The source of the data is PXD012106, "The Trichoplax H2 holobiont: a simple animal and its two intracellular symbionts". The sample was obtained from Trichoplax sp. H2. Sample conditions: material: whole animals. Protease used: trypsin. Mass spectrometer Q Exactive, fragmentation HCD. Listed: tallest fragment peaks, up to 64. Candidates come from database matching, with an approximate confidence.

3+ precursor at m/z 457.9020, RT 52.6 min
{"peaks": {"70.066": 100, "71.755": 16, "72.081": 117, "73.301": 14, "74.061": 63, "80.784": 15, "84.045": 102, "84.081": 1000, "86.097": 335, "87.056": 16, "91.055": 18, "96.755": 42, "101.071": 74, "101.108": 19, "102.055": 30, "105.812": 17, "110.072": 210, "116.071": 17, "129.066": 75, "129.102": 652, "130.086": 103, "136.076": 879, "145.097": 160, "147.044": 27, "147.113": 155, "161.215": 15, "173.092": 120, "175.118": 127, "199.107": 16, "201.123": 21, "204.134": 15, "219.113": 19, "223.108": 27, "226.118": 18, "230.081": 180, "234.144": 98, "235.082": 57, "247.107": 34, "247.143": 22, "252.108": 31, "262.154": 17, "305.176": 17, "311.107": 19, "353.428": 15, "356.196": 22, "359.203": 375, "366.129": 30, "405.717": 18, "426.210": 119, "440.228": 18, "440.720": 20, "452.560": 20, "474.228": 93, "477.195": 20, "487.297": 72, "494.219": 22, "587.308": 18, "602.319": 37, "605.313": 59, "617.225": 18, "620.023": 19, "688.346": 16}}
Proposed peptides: {"KYSDIYKDPSR": "98%"}
Modified residues: none
Elemental formula: C61H94N16O20
Calculated monoisotopic mass: 1370.6830 Da
Precursor error: +0.8 ppm
Bonds covered: 6 of 10
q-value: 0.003
Measured neutral mass: 1370.684 Da
Stretches of unproven order: K1-D4, I5-Y6
Assignments: 84.081 [Imm-K-17], 136.076 [Imm-Y], 359.203 [y_3], 86.097 [Imm-L/I], 175.118 [y_1], 70.066 [Imm-P], 474.228 [y_4], 602.319 [y_5], 366.129 [int(YSD)], 494.219 [b_4], 477.195 [b_4-17], 101.108 [a_1], 262.154 [y_2]